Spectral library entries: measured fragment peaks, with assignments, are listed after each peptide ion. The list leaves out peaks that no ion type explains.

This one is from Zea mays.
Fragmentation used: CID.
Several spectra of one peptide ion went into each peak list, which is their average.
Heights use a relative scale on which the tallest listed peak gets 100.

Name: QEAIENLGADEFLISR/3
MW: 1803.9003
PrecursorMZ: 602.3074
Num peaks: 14
262.1443 20 y2
375.2275 31 y3
442.2240 28 b4
488.3091 64 y4
571.2651 36 b5
635.3788 100 y5
667.2953 34 b6-18
668.2781 37 b6-17
685.3053 74 b6
764.4188 62 y6
838.3829 22 b8-17
879.4458 87 y7
950.4820 50 y8
1007.5033 87 y9
Certainty: 99%

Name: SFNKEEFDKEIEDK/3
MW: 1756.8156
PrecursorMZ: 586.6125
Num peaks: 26
207.1085 47 a2
262.1348 40 y2
373.1664 27 y3-18
391.1750 31 y3
504.2573 48 y4
508.5701 24 y12^3
512.2451 24 y8^2
557.5931 43 y13^3
580.5996 42 precursor-18^3
580.9321 54 precursor-17^3
606.2787 36 b5
627.7760 36 b10^2
632.2806 25 y10-18^2
633.2991 100 y5
641.2851 39 y10^2
705.3328 71 y11^2
735.3195 61 b6
748.8375 30 b12^2
753.3500 21 y12-18^2
753.8420 46 y12-17^2
761.3926 48 y6
806.3510 40 b13^2
835.8856 21 y13^2
876.4179 47 y7
997.4128 38 b8
1023.4879 24 y8
Certainty: 99%

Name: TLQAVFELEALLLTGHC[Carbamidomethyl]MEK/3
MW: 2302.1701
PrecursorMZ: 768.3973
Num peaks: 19
343.1872 42 b3
414.2338 60 b4
513.2976 23 b5
567.2213 28 y4
701.3387 36 y12^2
704.2757 28 y5
757.8785 59 y13^2
761.2931 46 y6
822.3963 21 y14^2
822.9032 29 y14^2 isotope
862.3427 68 y7
895.9310 100 y15^2
945.4607 30 y16^2
975.4201 67 y8
980.9888 53 y17^2
1036.4945 27 y18-17^2
1045.0179 45 y18^2
1088.5087 55 y9
1201.5873 30 y10
Certainty: 99%